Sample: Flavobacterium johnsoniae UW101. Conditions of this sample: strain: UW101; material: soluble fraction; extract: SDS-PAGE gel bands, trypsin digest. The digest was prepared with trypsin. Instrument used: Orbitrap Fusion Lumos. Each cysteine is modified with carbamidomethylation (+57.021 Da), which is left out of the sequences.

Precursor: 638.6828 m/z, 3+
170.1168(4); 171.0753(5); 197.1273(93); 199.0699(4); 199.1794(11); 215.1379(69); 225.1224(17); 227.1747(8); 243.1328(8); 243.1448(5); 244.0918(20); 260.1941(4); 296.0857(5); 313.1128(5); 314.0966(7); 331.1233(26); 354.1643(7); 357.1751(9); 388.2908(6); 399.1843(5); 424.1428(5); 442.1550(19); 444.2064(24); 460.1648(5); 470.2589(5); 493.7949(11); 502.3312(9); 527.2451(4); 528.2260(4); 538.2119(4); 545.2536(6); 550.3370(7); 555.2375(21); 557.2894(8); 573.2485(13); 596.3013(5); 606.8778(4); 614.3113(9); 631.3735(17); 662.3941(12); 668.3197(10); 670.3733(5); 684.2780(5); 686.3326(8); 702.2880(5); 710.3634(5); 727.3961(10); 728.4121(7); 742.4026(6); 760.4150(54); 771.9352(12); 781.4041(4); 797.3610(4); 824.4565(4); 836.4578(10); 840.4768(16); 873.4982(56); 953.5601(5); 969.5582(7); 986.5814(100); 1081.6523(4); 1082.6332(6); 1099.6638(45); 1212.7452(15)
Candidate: EIESDQLILIEENKIK
Estimated confidence: 0.99
Molecular formula: C84H144N20O30
Precursor error: -4.8 ppm
Intensity explained: 68%
Bond coverage: 11 of 15
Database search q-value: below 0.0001
Protein: Coproporphyrinogen-III oxidase (Fjoh_2542, A5FGU6)
Protein positions: 405-420
Organism: Flavobacterium johnsoniae
Annotation: internal LI-CO = 199.1794; a2 = 215.1379; b2-H2O = 225.1224; internal LI = 227.1747; b2 = 243.1328; internal NK = 243.1448; internal DQ = 244.0918; y2 = 260.1941; internal SDQ-H2O = 313.1128; internal SDQ = 331.1233; b3-H2O = 354.1643; internal DQL = 357.1751; y3 = 388.2908; internal SDQL = 444.2064; internal ESDQ = 460.1648; internal DQLI = 470.2589; y8++ = 493.7949; y4 = 502.3312; y9++ = 550.3370; y10++ = 606.8778; y5 = 631.3735; y11-NH3++ = 662.3941; b6-H2O = 684.2780; b6 = 702.2880; y6-H2O = 742.4026; y6 = 760.4150; y13++ = 771.9352; b7-H2O = 797.3610; y14++ = 836.4578; y7 = 873.4982; y8-NH3 = 969.5582; y8 = 986.5814; y9-H2O = 1081.6523; y9-NH3 = 1082.6332; y9 = 1099.6638; y10 = 1212.7452